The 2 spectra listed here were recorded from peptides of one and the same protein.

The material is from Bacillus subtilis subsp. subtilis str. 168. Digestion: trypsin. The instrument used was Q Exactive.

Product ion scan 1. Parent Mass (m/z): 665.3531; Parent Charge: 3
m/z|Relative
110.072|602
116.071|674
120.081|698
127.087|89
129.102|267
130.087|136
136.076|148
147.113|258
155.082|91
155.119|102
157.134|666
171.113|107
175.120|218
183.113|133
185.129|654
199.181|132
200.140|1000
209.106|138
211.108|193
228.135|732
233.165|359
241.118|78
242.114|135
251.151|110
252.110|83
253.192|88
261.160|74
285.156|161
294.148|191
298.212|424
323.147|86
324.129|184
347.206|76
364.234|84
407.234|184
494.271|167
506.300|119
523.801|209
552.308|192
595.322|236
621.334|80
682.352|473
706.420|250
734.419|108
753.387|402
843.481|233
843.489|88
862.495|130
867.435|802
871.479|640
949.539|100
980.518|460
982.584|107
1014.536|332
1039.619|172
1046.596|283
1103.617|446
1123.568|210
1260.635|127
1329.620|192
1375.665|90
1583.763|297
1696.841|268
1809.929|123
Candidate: ALILHADHE[+14.0157]LNASTFTAR 0.90
Annotation:
* 110.072 = imm. H
* 120.081 = imm. F
* 157.134 = a2
* 175.120 = y1
* 185.129 = b2
* 200.140 = LN-CO internal
* 209.106 = HA internal
* 228.135 = LN internal
* 251.151 = LH internal
* 298.212 = b3
* 324.129 = HAD internal
* 347.206 = y3
* 364.234 = ILH internal
* 494.271 = y4
* 595.322 = y5
* 621.334 = b11^2+
* 682.352 = y6
* 706.420 = a7
* 734.419 = b7
* 753.387 = y7
* 843.481 = a8
* 867.435 = y8
* 871.479 = b8
* 980.518 = y9
* 1014.536 = b9
* 1123.568 = y10
* 1260.635 = y11
* 1375.665 = y12
* 1583.763 = y14
* 1696.841 = y15
* 1809.929 = y16

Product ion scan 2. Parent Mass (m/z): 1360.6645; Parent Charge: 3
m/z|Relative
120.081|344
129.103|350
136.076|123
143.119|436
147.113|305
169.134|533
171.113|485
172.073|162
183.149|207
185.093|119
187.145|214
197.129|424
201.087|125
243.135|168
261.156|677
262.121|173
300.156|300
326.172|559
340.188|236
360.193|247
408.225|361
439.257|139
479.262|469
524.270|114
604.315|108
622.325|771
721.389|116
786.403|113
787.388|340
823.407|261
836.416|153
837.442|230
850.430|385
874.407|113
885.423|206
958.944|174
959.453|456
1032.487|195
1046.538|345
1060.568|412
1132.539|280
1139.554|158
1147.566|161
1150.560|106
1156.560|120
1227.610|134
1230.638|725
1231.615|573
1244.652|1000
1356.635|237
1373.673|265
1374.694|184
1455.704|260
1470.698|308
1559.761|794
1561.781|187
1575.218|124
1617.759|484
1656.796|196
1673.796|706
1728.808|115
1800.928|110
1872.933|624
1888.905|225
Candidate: GLEPVEPREDYGIAENFLYTLNGEEPSPIEVE[+14.0157]AFNK 0.90
Annotation:
* 120.081 = imm. F
* 129.103 = y1-H2O
* 136.076 = imm. Y
* 143.119 = a2
* 147.113 = y1
* 169.134 = PV-CO internal
* 171.113 = b2
* 172.073 = NG internal
* 185.093 = PS internal
* 197.129 = PV internal
* 201.087 = AE internal
* 243.135 = LE internal
* 261.156 = y2
* 262.121 = NF internal
* 300.156 = b3
* 326.172 = EPV internal
* 340.188 = LEP internal
* 408.225 = y3
* 439.257 = LEPV internal
* 479.262 = y4
* 524.270 = PSPIE internal
* 604.315 = y5-H2O
* 622.325 = y5
* 721.389 = y6
* 850.430 = y7
* 885.423 = b16^2+
* 1060.568 = y9
* 1147.566 = b20^2+
* 1244.652 = y11
* 1455.704 = b13
* 1559.761 = y14
* 1673.796 = y15

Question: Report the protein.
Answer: Citrate synthase 2 (citZ, P39120).

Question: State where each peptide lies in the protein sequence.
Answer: GLEPVEPREDYGIAENFLYTLNGEEPSPIEVEAFNK (140-175), ALILHADHELNASTFTAR (176-193).

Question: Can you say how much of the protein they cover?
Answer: Of the 372 residues in the protein, the peptides cover 54, or 15%.